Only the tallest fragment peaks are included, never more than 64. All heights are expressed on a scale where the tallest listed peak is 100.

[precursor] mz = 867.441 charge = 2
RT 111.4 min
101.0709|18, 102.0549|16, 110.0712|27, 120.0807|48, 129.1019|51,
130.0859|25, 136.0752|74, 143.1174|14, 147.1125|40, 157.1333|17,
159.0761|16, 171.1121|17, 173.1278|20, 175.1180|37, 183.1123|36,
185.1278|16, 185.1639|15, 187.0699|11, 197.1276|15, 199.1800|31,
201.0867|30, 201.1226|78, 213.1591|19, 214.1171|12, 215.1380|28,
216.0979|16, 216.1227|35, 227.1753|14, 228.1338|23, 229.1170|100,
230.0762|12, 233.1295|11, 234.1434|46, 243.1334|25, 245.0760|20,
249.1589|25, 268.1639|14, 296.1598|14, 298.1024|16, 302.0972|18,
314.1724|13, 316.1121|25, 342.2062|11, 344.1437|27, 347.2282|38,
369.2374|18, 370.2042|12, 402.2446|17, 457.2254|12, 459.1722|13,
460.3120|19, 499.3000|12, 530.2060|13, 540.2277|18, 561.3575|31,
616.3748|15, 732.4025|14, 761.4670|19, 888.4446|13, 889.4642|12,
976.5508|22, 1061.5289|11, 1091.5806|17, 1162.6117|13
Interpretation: IDLDDADSQSITLLSK - 99%
Backbone bonds with an ion: 12 of 15
Observed mass: 1732.867 Da
Fragment matches:
101.0709|18 <imm. Q>, 102.0549|16 <unknown>, 110.0712|27 <unknown>, 120.0807|48 <unknown>, 129.1019|51 <y1-H2O>,
130.0859|25 <y1-NH3>, 136.0752|74 <unknown>, 143.1174|14 <unknown>, 147.1125|40 <y1>, 157.1333|17 <unknown>,
159.0761|16 <unknown>, 171.1121|17 <unknown>, 173.1278|20 <unknown>, 175.1180|37 <unknown>, 183.1123|36 <unknown>,
185.1278|16 <unknown>, 185.1639|15 <unknown>, 187.0699|11 <unknown>, 197.1276|15 <unknown>, 199.1800|31 <unknown>,
201.0867|30 <unknown>, 201.1226|78 <a2>, 213.1591|19 <unknown>, 214.1171|12 <unknown>, 215.1380|28 <unknown>,
216.0979|16 <unknown>, 216.1227|35 <unknown>, 227.1753|14 <unknown>, 228.1338|23 <unknown>, 229.1170|100 <b2>,
230.0762|12 <unknown>, 233.1295|11 <unknown>, 234.1434|46 <y2>, 243.1334|25 <unknown>, 245.0760|20 <unknown>,
249.1589|25 <unknown>, 268.1639|14 <unknown>, 296.1598|14 <unknown>, 298.1024|16 <unknown>, 302.0972|18 <internal DDA>,
314.1724|13 <unknown>, 316.1121|25 <unknown>, 342.2062|11 <b3>, 344.1437|27 <internal DLD>, 347.2282|38 <y3>,
369.2374|18 <unknown>, 370.2042|12 <unknown>, 402.2446|17 <unknown>, 457.2254|12 <b4>, 459.1722|13 <internal DLDD>,
460.3120|19 <y4>, 499.3000|12 <unknown>, 530.2060|13 <unknown>, 540.2277|18 <unknown>, 561.3575|31 <y5>,
616.3748|15 <unknown>, 732.4025|14 <unknown>, 761.4670|19 <y7>, 888.4446|13 <unknown>, 889.4642|12 <unknown>,
976.5508|22 <y9>, 1061.5289|11 <unknown>, 1091.5806|17 <y10>, 1162.6117|13 <y11>

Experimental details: The digesting enzyme was trypsin. Instrument and fragmentation method: Q Exactive, HCD.